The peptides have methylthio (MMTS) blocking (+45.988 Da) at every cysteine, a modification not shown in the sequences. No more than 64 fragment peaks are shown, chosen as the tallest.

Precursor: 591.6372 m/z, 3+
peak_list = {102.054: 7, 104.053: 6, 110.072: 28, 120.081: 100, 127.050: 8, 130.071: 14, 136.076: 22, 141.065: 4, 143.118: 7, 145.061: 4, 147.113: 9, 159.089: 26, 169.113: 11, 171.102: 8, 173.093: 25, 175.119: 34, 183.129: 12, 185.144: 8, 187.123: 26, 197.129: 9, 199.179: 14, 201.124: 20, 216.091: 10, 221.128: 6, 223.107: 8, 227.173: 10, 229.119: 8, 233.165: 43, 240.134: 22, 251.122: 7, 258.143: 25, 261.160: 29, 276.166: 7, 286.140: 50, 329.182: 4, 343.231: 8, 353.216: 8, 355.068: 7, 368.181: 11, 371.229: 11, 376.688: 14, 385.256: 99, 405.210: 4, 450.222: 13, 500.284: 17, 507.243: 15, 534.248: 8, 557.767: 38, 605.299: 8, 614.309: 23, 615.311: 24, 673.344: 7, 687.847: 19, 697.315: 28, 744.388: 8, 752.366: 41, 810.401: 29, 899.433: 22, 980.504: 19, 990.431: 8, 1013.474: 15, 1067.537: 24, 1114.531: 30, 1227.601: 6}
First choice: GDLLFLTNFHDDPIR
Match probability: 99%
Lower-ranked matches: none
Modifications: none | Calculated mass: 1771.8893 Da | Precursor mass error: +0.2 ppm | Share of listed intensity explained: 63% | Bonds covered: 11 of 14 | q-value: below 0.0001 | Protein's organism: Gallus gallus | Measured neutral mass: 1771.890 Da
Matched peaks: 110.072 (immonium H), 120.081 (immonium F), 145.061 (a2), 175.119 (y1), 199.179 (int LL-CO), 227.173 (int LL), 229.119 (int DL), 233.165 (int LF-CO), 258.143 (a3), 261.160 (int LF), 286.140 (b3), 329.182 (int LTN), 368.181 (y6-NH3^2), 376.688 (y6^2), 385.256 (y3), 450.222 (y7^2), 500.284 (y4), 507.243 (y8^2), 557.767 (y9^2), 605.299 (y10-H2O^2), 614.309 (y10^2), 615.311 (y5), 687.847 (y11^2), 744.388 (y12^2), 752.366 (y6), 899.433 (y7), 1013.474 (y8), 1114.531 (y9), 1227.601 (y10)
Probably mixed in: ISGLIYEETR, 2+, precursor 590.81. Ions: 201.124 (b2), 276.166 (y2), 371.229 (b4), 405.210 (y3), 534.248 (y4), 697.315 (y5), 810.401 (y6), 980.504 (y8), 1067.537 (y9)

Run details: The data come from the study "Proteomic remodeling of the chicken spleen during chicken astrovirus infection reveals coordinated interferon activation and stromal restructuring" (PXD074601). Source species: Gallus gallus. The sample: strain: specific-pathogen-free White Leghorn; material: spleen; time: 4 days post-infection. Enzymatic digestion was performed using trypsin. Acquisition instrument: Q Exactive.